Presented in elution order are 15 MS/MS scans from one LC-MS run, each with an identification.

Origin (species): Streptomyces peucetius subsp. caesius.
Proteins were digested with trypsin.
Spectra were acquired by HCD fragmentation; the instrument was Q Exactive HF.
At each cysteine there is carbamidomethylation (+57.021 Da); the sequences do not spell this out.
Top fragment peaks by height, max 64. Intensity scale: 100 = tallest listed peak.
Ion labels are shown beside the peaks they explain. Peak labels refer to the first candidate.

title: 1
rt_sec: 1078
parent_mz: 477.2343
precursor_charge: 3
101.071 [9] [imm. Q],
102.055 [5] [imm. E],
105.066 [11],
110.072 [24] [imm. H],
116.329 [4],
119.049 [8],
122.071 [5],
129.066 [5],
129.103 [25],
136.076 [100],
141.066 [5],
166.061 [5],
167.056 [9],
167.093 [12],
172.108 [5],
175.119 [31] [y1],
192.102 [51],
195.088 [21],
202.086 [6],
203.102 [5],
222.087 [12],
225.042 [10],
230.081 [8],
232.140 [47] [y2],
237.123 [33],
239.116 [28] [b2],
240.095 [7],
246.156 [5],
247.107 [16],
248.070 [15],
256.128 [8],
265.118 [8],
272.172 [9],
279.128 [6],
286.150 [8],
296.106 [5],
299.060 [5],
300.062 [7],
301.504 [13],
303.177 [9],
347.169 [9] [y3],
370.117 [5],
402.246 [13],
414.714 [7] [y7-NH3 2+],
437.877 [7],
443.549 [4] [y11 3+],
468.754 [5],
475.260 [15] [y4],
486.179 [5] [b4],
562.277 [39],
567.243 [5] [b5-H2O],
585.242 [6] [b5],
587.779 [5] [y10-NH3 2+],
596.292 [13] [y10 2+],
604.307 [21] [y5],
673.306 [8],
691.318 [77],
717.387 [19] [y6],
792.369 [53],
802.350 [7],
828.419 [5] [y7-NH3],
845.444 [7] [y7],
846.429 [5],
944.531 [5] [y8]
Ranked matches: {"THSCVQLEKDGR": "confident"}
Elemental formula: C57H96N20O21S; Monoisotopic mass: 1428.6780 Da

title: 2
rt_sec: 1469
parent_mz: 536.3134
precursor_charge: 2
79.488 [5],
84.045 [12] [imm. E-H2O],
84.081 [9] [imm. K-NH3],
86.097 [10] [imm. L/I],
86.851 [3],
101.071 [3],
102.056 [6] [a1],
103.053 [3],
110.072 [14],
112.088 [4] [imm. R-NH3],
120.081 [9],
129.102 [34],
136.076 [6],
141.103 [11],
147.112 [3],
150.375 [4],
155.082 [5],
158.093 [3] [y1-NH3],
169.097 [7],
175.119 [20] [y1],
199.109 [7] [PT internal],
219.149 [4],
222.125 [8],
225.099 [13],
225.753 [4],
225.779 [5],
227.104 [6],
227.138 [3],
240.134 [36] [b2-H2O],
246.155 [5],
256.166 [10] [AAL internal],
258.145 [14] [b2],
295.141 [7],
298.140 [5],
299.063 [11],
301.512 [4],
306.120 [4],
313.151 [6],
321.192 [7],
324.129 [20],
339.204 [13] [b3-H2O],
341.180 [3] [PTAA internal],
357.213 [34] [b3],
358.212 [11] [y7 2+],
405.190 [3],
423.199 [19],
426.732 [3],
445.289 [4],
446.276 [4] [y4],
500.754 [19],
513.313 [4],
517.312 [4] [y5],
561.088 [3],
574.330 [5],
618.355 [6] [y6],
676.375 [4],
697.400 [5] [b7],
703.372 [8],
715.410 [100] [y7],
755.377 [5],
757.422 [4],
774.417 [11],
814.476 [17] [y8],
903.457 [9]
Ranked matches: {"EKVPTAALSR": "confident"}
Elemental formula: C46H82N14O15; Monoisotopic mass: 1070.6084 Da

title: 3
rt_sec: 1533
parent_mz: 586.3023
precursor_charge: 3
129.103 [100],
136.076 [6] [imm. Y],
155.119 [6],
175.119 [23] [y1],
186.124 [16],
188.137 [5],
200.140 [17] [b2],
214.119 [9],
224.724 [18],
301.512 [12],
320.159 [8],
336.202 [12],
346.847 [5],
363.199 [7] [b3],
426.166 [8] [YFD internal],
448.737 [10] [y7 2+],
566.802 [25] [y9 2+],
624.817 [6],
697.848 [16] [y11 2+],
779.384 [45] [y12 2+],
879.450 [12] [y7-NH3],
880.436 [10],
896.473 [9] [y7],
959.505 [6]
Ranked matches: {"AKYFDVHPENPQRR": "fairly confident"}
Elemental formula: C78H117N25O22; Monoisotopic mass: 1755.8805 Da; Protein match: L-threonylcarbamoyladenylate synthase (OGH68_02020, A0ABY6I083)

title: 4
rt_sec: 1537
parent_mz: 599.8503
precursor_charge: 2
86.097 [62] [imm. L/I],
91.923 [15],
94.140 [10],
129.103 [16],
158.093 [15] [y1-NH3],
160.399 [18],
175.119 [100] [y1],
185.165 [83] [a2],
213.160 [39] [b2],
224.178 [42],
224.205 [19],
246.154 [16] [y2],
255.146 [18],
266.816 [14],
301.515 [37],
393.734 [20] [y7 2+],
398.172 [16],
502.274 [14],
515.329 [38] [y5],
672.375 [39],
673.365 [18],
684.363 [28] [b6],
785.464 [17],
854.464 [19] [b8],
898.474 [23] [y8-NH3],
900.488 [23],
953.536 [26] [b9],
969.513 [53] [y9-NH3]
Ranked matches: {"VLAERDVAVAR": "confident"}
Elemental formula: C51H91N17O16; Monoisotopic mass: 1197.6830 Da

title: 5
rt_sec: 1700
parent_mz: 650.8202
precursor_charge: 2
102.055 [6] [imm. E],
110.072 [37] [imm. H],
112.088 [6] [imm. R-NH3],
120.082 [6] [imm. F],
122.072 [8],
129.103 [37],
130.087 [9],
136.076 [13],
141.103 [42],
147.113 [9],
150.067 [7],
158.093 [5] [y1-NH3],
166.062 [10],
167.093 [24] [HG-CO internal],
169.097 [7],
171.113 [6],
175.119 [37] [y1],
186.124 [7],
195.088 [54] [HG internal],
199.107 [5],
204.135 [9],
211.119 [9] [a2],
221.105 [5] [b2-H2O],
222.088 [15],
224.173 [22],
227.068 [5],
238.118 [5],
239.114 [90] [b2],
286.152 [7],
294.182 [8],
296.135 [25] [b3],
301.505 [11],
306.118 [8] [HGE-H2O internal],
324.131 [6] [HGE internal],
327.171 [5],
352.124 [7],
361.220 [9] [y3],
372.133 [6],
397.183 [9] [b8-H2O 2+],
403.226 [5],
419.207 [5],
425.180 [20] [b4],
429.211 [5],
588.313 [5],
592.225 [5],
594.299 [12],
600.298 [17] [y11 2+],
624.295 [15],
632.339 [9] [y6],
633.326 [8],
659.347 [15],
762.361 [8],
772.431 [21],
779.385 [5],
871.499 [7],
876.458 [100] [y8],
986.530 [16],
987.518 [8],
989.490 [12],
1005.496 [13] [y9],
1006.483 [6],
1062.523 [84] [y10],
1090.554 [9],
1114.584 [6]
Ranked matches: {"THGEPFAAEVSR": "confident"}
Elemental formula: C56H85N17O19; Monoisotopic mass: 1299.6208 Da

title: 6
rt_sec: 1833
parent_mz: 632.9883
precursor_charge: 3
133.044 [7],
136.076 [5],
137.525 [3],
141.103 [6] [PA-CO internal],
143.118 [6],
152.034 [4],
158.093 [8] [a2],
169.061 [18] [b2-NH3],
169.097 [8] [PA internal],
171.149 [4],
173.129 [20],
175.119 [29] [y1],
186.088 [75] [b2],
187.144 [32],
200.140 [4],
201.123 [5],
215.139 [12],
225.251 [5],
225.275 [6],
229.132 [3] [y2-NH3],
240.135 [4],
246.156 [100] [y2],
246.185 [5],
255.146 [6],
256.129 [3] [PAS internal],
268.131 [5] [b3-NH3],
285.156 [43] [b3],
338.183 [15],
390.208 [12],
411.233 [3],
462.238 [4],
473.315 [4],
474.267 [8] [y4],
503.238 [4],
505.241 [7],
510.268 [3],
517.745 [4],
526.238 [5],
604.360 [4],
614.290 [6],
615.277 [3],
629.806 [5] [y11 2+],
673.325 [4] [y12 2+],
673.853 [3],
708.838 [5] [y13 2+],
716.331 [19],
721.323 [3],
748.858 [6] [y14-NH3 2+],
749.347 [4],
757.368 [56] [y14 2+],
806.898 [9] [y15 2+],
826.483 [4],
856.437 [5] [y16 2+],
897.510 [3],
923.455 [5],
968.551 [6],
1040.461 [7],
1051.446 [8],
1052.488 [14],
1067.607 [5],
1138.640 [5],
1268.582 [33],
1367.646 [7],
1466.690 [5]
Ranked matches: {"GQVVPASPEESRADLDAR": "confident"}
Elemental formula: C78H129N25O30; Monoisotopic mass: 1895.9337 Da

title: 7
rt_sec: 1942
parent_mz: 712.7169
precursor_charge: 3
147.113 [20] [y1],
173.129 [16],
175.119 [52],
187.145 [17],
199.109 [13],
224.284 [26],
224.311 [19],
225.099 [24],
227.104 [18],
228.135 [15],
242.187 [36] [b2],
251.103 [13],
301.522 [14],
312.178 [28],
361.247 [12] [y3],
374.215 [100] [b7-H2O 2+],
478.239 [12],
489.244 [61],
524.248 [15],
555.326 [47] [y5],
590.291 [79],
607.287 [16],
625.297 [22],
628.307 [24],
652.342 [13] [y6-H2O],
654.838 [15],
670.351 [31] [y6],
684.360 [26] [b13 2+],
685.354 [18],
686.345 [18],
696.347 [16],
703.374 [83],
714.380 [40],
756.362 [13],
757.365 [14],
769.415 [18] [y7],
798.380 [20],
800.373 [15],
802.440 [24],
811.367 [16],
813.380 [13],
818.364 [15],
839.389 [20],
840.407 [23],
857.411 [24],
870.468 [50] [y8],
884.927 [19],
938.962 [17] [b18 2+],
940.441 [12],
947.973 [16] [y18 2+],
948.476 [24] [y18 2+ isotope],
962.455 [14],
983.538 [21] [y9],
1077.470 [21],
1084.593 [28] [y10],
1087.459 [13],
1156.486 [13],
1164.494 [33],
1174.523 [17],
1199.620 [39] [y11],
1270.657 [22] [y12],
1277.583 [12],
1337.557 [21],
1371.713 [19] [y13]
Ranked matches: {"LKAEVSHTADTITVDGHTIK": "confident"}
Elemental formula: C92H154N26O32; Monoisotopic mass: 2135.1222 Da; Protein match: Type I glyceraldehyde-3-phosphate dehydrogenase (gap, A0ABY6I3E6)

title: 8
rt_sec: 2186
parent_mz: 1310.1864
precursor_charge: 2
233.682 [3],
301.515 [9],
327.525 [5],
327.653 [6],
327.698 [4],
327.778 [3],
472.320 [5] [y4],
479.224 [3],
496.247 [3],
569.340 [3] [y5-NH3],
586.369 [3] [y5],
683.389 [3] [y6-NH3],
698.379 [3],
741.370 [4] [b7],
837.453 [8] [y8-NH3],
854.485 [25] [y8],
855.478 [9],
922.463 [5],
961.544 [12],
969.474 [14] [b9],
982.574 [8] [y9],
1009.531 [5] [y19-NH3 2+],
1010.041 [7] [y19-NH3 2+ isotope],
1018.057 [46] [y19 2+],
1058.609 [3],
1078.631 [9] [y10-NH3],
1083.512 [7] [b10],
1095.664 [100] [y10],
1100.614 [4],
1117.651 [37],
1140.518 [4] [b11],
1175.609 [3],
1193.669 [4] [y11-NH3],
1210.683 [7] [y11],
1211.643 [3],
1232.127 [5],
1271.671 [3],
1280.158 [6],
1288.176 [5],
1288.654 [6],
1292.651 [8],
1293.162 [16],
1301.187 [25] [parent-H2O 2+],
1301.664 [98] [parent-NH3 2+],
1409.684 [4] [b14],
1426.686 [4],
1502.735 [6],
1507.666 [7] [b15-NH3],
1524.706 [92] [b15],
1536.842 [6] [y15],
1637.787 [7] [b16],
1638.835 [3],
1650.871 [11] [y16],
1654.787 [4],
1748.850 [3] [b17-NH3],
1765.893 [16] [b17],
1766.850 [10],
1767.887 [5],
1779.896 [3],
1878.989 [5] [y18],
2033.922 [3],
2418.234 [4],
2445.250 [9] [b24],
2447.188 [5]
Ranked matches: {"GLNQGDRVENGPTADIKPGNNLALR": "confident"}
Elemental formula: C109H183N37O38; Monoisotopic mass: 2618.3525 Da

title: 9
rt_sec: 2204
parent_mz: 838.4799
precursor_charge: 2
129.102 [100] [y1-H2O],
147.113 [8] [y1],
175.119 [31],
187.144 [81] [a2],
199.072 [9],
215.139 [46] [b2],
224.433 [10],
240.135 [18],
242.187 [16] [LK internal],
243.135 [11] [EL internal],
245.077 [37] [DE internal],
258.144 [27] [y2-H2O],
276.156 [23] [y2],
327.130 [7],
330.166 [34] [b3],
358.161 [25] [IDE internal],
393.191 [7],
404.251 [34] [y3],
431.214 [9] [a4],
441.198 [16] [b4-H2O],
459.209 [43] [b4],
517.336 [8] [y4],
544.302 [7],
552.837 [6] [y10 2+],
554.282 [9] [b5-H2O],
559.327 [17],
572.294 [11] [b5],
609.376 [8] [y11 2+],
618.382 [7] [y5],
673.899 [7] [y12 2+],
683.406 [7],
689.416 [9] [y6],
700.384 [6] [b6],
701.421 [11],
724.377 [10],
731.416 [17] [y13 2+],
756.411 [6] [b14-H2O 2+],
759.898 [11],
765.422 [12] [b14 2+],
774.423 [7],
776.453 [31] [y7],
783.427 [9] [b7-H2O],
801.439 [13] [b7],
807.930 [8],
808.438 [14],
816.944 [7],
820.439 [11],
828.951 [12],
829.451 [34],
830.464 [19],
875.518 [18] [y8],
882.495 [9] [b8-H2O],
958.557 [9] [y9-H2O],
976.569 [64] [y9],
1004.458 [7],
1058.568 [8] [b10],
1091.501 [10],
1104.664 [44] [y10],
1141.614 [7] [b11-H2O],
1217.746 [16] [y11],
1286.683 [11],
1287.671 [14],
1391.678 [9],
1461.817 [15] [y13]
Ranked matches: {"TIDELKTVSATIKEK": "confident"}
Elemental formula: C73H130N18O26; Monoisotopic mass: 1674.9404 Da

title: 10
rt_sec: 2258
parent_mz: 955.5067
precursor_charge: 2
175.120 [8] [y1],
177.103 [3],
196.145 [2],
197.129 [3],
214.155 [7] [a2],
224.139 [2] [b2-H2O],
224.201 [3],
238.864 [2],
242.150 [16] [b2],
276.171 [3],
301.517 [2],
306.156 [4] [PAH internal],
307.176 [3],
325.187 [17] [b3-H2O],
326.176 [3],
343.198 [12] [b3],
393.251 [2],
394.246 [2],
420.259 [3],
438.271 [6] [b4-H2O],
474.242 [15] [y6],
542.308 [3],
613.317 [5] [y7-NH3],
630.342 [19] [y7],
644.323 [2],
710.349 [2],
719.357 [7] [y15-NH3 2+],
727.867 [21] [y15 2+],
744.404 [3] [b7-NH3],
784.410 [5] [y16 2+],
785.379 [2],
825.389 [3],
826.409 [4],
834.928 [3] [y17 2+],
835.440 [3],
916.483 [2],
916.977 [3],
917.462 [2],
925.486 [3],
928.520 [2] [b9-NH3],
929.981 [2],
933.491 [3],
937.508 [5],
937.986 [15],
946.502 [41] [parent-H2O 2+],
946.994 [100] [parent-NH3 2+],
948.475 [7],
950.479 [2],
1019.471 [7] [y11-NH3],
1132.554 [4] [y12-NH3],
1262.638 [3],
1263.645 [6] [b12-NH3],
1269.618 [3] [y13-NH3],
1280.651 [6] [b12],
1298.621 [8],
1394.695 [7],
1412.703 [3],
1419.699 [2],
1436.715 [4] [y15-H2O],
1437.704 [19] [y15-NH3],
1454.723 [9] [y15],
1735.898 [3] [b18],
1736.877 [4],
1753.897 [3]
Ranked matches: {"QLTIPAHLAYGDRGAGGGR": "fairly confident"}
Elemental formula: C82H132N28O25; Monoisotopic mass: 1908.9918 Da

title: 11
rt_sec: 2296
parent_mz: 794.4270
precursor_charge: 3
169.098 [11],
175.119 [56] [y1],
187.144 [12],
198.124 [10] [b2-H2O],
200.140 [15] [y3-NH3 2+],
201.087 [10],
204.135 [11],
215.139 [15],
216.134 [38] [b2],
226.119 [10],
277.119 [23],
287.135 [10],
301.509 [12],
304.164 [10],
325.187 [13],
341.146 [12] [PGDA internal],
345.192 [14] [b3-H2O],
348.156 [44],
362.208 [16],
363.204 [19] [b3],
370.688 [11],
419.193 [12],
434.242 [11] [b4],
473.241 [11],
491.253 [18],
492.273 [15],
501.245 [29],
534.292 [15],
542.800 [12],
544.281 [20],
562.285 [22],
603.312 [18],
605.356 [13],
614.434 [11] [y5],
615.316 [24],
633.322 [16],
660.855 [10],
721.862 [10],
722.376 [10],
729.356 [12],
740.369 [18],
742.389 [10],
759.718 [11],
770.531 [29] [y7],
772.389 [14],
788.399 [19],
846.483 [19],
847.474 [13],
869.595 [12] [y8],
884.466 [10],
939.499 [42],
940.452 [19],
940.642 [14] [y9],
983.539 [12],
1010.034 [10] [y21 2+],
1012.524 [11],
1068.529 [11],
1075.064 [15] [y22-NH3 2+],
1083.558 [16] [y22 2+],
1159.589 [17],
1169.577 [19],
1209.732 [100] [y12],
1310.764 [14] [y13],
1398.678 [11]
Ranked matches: {"SKFADAAADGHTPGDAVGVVVLKR": "fairly confident"}
Elemental formula: C104H169N31O33; Monoisotopic mass: 2380.2499 Da

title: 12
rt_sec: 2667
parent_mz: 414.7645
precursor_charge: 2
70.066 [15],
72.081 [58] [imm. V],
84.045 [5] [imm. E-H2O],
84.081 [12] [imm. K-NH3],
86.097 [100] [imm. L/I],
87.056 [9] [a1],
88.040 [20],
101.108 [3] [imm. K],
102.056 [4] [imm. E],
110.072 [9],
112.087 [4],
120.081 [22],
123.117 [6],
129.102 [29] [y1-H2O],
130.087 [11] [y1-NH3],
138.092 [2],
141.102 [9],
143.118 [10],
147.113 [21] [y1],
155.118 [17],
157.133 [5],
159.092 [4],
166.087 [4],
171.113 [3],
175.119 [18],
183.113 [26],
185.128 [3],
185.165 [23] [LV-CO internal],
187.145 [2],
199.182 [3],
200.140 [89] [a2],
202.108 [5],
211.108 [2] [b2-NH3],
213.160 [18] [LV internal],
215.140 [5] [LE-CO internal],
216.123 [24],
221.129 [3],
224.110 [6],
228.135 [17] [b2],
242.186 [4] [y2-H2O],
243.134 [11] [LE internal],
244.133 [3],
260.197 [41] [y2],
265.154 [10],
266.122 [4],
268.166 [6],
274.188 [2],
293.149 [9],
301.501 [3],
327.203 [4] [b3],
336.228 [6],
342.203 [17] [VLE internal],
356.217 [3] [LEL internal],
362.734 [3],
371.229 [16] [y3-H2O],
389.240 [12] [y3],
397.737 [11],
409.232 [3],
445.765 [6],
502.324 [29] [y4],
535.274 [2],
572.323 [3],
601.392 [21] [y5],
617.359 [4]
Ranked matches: {"NLVLELK": "confident"}
Elemental formula: C38H69N9O11; Monoisotopic mass: 827.5117 Da; Protein match: Small ribosomal subunit protein uS8 (rpsH, A0ABY6IA48)

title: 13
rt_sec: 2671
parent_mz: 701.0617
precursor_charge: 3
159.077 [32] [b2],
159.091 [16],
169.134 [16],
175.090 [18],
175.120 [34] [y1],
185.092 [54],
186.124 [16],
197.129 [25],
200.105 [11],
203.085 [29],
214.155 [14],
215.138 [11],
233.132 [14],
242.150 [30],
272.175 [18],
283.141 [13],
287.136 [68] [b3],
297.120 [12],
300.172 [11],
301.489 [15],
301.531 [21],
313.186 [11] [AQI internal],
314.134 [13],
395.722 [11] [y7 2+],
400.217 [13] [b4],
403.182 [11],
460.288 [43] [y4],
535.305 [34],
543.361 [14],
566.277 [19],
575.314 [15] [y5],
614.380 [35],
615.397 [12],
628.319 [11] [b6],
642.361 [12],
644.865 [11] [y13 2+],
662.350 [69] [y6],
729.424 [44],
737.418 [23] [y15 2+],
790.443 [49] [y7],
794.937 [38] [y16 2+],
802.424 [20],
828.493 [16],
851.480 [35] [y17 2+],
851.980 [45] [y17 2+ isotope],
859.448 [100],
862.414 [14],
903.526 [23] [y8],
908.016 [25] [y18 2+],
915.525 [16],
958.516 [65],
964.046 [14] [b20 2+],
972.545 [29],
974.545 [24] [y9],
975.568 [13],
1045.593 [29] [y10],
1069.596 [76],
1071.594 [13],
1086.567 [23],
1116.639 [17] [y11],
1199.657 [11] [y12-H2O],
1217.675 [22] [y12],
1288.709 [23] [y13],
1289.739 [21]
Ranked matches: {"SAQILDGKATAAAIKSDLTAR": "confident"}
Elemental formula: C89H157N27O31; Monoisotopic mass: 2100.1539 Da
Apparently also in the isolation window: AMIQVGGMPVATAR (2+), giving b2 203.09, y8 802.42, y9 859.45, y10 958.52, y11 1086.57

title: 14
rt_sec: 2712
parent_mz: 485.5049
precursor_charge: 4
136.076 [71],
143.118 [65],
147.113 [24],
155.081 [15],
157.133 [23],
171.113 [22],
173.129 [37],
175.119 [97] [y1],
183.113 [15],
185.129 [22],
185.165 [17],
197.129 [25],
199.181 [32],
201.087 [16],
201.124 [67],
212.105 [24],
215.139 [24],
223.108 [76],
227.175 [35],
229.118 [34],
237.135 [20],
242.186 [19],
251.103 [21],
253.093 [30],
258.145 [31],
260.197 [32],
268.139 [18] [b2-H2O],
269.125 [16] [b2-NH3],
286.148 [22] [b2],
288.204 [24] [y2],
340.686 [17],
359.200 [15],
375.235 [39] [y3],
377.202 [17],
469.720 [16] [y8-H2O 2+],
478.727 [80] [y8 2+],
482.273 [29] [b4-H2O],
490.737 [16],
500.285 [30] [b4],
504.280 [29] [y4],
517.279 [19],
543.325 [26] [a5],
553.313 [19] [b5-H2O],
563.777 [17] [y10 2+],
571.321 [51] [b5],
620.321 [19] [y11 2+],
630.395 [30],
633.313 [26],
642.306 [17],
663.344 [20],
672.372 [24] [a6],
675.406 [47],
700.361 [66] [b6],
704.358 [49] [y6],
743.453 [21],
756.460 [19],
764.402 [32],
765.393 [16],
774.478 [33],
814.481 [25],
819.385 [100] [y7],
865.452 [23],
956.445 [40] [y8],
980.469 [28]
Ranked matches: {"ERLTAELAVHDAEESLR": "confident"}
Elemental formula: C81H135N25O30; Monoisotopic mass: 1937.9807 Da

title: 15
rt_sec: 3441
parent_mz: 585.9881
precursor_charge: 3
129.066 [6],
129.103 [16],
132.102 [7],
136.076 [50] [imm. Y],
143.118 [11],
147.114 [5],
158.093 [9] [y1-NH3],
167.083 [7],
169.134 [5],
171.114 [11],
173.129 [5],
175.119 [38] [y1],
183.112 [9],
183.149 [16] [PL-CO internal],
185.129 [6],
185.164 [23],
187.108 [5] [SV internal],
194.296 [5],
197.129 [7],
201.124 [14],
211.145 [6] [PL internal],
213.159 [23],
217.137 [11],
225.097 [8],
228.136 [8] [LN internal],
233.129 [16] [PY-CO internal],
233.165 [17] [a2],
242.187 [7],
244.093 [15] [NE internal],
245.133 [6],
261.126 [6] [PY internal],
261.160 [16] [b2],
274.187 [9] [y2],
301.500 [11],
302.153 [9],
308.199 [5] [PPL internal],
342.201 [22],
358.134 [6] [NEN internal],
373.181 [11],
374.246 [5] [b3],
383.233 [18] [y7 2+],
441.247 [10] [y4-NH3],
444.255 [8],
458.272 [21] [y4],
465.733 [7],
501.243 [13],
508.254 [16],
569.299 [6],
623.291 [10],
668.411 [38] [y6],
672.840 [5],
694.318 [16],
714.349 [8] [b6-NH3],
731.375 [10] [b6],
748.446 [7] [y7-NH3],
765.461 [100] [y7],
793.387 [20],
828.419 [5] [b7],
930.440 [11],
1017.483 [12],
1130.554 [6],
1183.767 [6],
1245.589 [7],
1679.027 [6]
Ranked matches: {"LFLNENPYPPLPSVR": "confident"}
Elemental formula: C83H126N20O22; Monoisotopic mass: 1754.9356 Da